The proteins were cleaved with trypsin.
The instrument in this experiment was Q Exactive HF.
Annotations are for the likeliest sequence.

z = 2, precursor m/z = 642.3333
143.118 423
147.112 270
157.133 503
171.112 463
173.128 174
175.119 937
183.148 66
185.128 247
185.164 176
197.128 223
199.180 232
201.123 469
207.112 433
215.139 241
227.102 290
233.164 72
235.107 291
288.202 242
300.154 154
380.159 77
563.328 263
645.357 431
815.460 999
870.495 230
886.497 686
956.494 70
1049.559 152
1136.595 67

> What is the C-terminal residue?
R, arginine.

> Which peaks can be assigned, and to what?
y_1	175.119
y_2	288.202
y_5	645.357
y_7	815.460
y_8	886.497
y_9	1049.559
y_10	1136.595
b_2	235.107
b_3-H2O	380.159
a_2	207.112
internal GL-CO	143.118
internal GL	171.112

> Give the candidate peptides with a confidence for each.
{"FSYAGLVEEIR": "near certain"}